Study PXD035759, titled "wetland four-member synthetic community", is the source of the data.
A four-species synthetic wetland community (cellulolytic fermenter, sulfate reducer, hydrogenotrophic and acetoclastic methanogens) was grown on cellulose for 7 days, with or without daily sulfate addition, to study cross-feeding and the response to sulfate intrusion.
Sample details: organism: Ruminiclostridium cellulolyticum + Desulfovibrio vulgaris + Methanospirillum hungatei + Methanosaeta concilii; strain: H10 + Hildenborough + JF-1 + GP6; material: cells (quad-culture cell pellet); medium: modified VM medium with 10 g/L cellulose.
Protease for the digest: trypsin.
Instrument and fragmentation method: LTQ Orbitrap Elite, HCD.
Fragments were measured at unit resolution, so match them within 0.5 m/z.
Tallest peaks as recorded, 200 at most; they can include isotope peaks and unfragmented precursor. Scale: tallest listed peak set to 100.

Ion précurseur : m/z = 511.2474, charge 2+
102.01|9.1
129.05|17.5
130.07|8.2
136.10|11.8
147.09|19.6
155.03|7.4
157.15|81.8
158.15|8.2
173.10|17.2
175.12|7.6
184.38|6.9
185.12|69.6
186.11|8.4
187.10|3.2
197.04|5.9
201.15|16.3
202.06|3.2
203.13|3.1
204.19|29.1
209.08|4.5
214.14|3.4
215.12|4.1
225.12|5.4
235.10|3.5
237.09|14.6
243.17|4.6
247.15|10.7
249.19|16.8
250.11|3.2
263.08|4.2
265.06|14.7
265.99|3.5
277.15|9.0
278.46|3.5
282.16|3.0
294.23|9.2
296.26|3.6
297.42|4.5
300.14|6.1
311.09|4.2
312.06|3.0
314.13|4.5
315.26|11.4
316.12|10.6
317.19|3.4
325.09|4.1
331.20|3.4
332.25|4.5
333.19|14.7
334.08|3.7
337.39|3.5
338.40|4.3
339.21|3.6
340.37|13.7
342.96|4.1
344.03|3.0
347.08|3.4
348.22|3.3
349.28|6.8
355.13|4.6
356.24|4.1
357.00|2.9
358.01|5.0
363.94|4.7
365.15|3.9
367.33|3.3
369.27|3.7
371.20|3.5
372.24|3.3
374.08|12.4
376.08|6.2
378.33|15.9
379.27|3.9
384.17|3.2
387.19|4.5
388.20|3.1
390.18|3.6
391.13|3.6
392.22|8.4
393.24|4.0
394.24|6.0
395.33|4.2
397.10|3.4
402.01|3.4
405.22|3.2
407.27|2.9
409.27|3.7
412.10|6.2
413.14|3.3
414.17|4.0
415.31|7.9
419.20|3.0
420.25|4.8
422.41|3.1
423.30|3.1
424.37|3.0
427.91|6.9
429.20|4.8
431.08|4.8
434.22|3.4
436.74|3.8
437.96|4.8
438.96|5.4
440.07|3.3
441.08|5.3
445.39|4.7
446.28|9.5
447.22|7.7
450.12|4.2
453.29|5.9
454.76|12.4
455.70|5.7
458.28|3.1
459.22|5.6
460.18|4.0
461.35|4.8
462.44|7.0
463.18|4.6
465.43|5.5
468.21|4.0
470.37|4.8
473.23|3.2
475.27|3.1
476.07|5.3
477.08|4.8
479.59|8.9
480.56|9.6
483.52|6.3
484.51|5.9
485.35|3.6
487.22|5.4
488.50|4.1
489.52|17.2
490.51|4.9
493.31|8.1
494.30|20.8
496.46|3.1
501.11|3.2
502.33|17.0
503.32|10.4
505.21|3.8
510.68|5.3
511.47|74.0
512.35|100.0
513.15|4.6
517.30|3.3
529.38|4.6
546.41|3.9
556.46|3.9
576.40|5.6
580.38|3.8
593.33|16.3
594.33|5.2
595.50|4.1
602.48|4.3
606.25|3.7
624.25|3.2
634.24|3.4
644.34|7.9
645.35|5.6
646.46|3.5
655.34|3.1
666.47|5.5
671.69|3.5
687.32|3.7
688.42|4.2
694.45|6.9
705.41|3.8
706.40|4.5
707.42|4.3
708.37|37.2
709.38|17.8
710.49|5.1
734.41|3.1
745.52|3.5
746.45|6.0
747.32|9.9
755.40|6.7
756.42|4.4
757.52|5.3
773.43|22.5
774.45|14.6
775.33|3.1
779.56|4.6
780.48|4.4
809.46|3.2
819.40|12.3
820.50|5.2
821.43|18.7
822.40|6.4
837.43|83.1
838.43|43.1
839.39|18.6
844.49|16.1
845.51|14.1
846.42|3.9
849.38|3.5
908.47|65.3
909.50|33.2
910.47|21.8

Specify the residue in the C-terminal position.
That is lysine (K).

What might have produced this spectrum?
LAEDM[Oxidation]LEGK
Confidence: 99%
Next best: none close

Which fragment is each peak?
| m/z | ion |
|---|---|
| 147.09 | y1 |
| 157.15 | a2 |
| 185.12 | b2 |
| 204.19 | y2 |
| 333.19 | y3 |
| 446.28 | y4 |
| 454.76 | y8++ |
| 502.33 | precursor-H2O++ |
| 593.33 | y5 |
| 594.33 | y5 M+1 |
| 708.37 | y6 |
| 709.38 | y6 M+1 |
| 819.40 | y7-H2O |
| 820.50 | y7-H2O M+1 |
| 837.43 | y7 |
| 838.43 | y7 M+1 |
| 908.47 | y8 |
| 909.50 | y8 M+1 |

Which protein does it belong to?
ATPase AAA-2 domain protein (Ccel_0327, B8I5P7, Ruminiclostridium cellulolyticum), residues 781 to 789.

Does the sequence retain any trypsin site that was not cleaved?
None present.